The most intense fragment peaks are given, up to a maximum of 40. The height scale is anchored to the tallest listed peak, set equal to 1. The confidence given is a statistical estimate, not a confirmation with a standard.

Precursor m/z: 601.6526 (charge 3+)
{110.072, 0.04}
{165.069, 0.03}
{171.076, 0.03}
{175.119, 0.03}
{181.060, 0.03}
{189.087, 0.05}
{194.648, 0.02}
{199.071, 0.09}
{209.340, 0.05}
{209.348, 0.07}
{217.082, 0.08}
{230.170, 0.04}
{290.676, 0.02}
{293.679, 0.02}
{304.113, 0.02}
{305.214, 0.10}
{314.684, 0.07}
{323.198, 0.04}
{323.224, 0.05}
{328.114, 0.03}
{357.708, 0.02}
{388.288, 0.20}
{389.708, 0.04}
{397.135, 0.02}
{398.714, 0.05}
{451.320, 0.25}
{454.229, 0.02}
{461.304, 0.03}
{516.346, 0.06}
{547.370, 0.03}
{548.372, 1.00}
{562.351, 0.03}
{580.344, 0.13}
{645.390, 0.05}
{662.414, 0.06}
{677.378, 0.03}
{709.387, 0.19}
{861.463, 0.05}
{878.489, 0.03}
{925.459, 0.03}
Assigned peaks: y1 (451.32); y2 (548.37); y3 (662.41); y5 (878.49); b2 (580.34); b2 2+ (290.68); b3 (709.39); b4 2+ (398.71); b5 (925.46); y3-NH3 (645.39); y3-NH3 2+ (323.20); y5-NH3 (861.46); b2-CH4SO (516.35); b4-H2O 2+ (389.71); b5-H2O 2+ (454.23); ES-CO internal (189.09); ES-H2O internal (199.07); ES internal (217.08); SES internal (304.11); K[+304.2071]E internal (562.35); intact tag (305.21)
ID: M[+15.9949]K[+304.2071]ESESENPK[+304.2071] 99%
Elemental formula: C63[13C]14H129N15[15N]4O27S
Theoretical neutral mass: 1801.9377 Da
Mass error: -1.0 ppm
Share of listed intensity explained: 74%
Backbone bonds with an ion: 7 of 9
From protein: PDZ and LIM domain protein 5 isoform X1 (PDLIM5, A0A9F5IT30)
Observed mass: 1801.936 Da

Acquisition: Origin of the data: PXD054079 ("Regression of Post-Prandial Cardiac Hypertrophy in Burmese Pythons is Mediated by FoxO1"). The analysed material came from Python bivittatus. Experimental condition: material: heart ventricle tissue; mixed: pooled feeding timepoints (TMT multiplex). Digestion enzyme: trypsin. The data come from Q Exactive HF-X. Fragment m/z values are singly charged equivalents where a charge could be assigned, and as recorded otherwise.